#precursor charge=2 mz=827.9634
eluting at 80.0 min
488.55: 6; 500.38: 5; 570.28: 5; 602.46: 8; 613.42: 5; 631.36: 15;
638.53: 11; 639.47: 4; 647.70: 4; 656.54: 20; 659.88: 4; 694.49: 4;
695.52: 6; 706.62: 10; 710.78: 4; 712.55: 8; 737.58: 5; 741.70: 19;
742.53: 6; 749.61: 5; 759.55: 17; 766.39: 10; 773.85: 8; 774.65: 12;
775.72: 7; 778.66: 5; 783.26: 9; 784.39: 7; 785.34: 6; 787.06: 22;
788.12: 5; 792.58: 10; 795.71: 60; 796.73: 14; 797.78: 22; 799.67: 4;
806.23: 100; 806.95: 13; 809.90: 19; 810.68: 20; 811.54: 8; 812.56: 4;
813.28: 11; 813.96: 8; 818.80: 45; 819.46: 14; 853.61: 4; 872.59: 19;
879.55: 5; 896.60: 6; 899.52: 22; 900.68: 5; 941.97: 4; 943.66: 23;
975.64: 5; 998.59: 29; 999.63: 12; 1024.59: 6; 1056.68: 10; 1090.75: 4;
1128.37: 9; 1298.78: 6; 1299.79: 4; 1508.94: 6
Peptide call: ANIEK(carb)LALQNEQLK [0.65]; alternatively (carb)-ANIEKLALQNEQLK [0.20]
Protein match: Uncharacterized protein YqaP (yqaP, P45913); Residues: 198-211; Taxon: Bacillus subtilis; Neutral mass: 1653.912 Da
Fragment matches for the first candidate:
488.55: 6 = ?; 500.38: 5 = y4-NH3; 570.28: 5 = ?; 602.46: 8 = ?; 613.42: 5 = y5-H2O; 631.36: 15 = y5;
638.53: 11 = ?; 639.47: 4 = ?; 647.70: 4 = ?; 656.54: 20 = ?; 659.88: 4 = ?; 694.49: 4 = b6-H2O;
695.52: 6 = b6-NH3; 706.62: 10 = ?; 710.78: 4 = ?; 712.55: 8 = b6; 737.58: 5 = ?; 741.70: 19 = ?;
742.53: 6 = ?; 749.61: 5 = ?; 759.55: 17 = y6; 766.39: 10 = b7-NH3; 773.85: 8 = ?; 774.65: 12 = ?;
775.72: 7 = ?; 778.66: 5 = ?; 783.26: 9 = ?; 784.39: 7 = ?; 785.34: 6 = ?; 787.06: 22 = ?;
788.12: 5 = ?; 792.58: 10 = y13++; 795.71: 60 = ?; 796.73: 14 = ?; 797.78: 22 = ?; 799.67: 4 = ?;
806.23: 100 = ?; 806.95: 13 = ?; 809.90: 19 = ?; 810.68: 20 = ?; 811.54: 8 = ?; 812.56: 4 = ?;
813.28: 11 = ?; 813.96: 8 = ?; 818.80: 45 = precursor-H2O++; 819.46: 14 = ?; 853.61: 4 = ?; 872.59: 19 = y7;
879.55: 5 = b8-NH3; 896.60: 6 = b8; 899.52: 22 = ?; 900.68: 5 = ?; 941.97: 4 = ?; 943.66: 23 = y8;
975.64: 5 = ?; 998.59: 29 = ?; 999.63: 12 = ?; 1024.59: 6 = b9; 1056.68: 10 = y9; 1090.75: 4 = ?;
1128.37: 9 = ?; 1298.78: 6 = ?; 1299.79: 4 = ?; 1508.94: 6 = b13

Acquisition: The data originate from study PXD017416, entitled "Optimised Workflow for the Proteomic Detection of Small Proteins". The sample analysed here came from Bacillus subtilis subsp. subtilis str. 168. It compares small protein enrichment on small-pore solid phase material, alternative proteases to trypsin (Lys-C, Arg-C, chymotrypsin) and a proteogenomic search database, and applies the protocol to cells grown under 14 conditions. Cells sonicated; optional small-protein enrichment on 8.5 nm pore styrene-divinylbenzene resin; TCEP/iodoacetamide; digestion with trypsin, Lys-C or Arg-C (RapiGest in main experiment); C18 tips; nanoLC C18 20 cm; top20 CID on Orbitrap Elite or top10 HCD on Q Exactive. Recorded for this sample: strain: 168 trp+; material: cells; extract: Lys-C digest; method: LTQ Orbitrap Elite, CID. Protein cleavage by trypsin. Fragment ions were generated by CID. Fragment masses are of low resolution, good to about 0.5 m/z.